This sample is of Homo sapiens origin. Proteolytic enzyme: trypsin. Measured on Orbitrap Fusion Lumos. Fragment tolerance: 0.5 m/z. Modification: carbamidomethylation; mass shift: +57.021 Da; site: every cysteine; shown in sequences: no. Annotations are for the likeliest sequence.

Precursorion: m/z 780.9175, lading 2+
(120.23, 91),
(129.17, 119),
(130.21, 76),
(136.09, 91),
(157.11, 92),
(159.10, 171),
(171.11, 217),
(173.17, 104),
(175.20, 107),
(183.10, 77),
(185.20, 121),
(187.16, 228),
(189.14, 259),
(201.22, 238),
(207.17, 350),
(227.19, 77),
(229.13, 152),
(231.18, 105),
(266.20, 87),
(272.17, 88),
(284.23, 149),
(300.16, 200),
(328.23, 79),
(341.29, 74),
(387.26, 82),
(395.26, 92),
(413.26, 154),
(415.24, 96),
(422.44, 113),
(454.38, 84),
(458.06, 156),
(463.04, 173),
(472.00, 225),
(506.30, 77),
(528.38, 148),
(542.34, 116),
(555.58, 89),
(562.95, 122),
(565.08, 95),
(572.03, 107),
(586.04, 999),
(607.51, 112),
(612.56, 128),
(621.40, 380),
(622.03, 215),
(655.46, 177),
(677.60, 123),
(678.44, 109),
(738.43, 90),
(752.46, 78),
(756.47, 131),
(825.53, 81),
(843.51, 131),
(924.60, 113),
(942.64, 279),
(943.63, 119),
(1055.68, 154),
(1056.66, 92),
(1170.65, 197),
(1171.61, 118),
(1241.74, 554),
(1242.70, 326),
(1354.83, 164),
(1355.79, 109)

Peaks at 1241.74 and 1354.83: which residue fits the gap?
Subtraction gives 113.09, which matches the residue mass of leucine or isoleucine (L/I) (113.08).

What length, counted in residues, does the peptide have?
14 residues long.

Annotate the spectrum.
y2-H2O = 189.14 | y2 = 207.17 | b2 = 266.20 | b3 = 395.26 | b7++ = 422.44 | b8++ = 472.00 | y5 = 506.30 | b9++ = 528.38 | b4 = 542.34 | b10++ = 586.04 | b11++ = 621.40 | b5 = 655.46 | b6-H2O = 738.43 | b6 = 756.47 | b7-H2O = 825.53 | b7 = 843.51 | b8-H2O = 924.60 | b8 = 942.64 | b8 isotope = 943.63 | b9 = 1055.68 | b9 isotope = 1056.66 | b10 = 1170.65 | b10 isotope = 1171.61 | b11 = 1241.74 | b11 isotope = 1242.70 | b12 = 1354.83 | b12 isotope = 1355.79

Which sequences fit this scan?
KHEFLTSVLDALST
Conf.: 99%

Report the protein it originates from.
SPARC-related modular calcium-binding protein 2 (SMOC2, Q9H3U7), residues 309 to 322.

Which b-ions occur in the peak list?
b2, b3, b4, b5, b6, b7, b8, b9, b10, b11 and b12.